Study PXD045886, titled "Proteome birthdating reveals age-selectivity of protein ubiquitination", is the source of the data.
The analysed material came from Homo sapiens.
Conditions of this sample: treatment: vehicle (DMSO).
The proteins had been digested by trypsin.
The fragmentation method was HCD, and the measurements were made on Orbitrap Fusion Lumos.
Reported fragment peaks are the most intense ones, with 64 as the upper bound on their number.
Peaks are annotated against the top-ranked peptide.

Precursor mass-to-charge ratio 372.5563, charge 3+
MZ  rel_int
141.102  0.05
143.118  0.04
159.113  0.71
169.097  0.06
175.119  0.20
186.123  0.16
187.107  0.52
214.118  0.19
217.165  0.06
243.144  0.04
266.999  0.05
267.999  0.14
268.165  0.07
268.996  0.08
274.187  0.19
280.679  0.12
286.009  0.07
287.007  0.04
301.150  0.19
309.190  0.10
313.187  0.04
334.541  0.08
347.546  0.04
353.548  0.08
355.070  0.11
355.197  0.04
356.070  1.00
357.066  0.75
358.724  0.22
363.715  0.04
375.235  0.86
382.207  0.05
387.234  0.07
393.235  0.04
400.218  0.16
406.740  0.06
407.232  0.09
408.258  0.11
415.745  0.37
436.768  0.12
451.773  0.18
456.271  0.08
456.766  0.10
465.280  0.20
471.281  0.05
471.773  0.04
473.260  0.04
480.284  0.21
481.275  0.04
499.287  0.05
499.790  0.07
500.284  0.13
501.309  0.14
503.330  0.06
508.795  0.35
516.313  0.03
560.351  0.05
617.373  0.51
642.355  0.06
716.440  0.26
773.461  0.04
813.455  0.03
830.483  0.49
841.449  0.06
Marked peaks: a2 159.113; b2-H2O 169.097; y1 175.119; internal VN-CO 186.123; b2 187.107; internal VN 214.118; b3-H2O 268.165; y2 274.187; internal SVN 301.150; y4^2 309.190; internal VNV 313.187; y5^2 358.724; y3 375.235; b4-H2O 382.207; b4 400.218; y6-H2O^2 406.740; y6-NH3^2 407.232; y6^2 415.745; y7-H2O^2 456.271; y7-NH3^2 456.766; y7^2 465.280; b5-H2O 481.275; b5 499.287; y8-H2O^2 499.790; y8-NH3^2 500.284; y8^2 508.795; y4 617.373; y5 716.440; y6-NH3 813.455; y6 830.483
Proposed peptide: VSVNVK(+114.04)TVR (confidence 0.99)
Mods: a diglycine remnant of ubiquitin on K6
Error: +1.1 ppm
Intensity explained: 61%
Protein match: Caveolae-associated protein 1 (CAVIN1, Q6NZI2)
Protein positions: 117-125
Protein's organism: Homo sapiens
Order not fixed by the main ion series: none